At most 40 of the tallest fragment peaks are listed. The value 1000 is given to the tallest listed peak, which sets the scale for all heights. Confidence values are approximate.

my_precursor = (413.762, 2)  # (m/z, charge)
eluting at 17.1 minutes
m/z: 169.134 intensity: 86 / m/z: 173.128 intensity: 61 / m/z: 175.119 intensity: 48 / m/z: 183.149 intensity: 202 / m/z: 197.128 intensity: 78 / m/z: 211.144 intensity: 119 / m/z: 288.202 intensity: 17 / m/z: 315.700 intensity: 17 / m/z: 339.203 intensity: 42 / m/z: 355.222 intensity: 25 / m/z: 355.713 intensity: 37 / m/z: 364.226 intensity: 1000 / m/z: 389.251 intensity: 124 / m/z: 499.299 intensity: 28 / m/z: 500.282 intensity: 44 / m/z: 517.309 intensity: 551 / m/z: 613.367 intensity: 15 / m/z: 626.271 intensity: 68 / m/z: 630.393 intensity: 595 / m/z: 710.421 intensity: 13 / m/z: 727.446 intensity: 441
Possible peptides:
#1 VPLQTLR (very strong)
Modified residues: none
Elemental formula: C37H67N11O10
Explained intensity: 96%
From protein: Small ribosomal subunit protein uS3 (rpsC, B2UMT3)
Protein positions: 175-181
Interpreted peaks: 364.226 (y6 2+); 630.393 (y5); 517.309 (y4); 727.446 (y6); 183.149 (int. PL-CO); 389.251 (y3); 211.144 (int. PL); 169.134 (a2); 197.128 (b2); 175.119 (y1); 500.282 (y4-NH3); 339.203 (int. PLQ); 355.713 (y6-NH3 2+); 499.299 (y4-H2O); 355.222 (y6-H2O 2+); 288.202 (y2); 315.700 (y5 2+); 613.367 (y5-NH3); 710.421 (y6-NH3)

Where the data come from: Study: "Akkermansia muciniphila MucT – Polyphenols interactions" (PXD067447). The material is from Akkermansia muciniphila ATCC BAA-835. Experimental condition: strain: MucT (ATCC BAA-835); material: cells; medium: basal medium; treatment: vehicle control; time: 12 h. The sample was digested using trypsin. Fragment spectra were generated by HCD and measured on Orbitrap Exploris 480.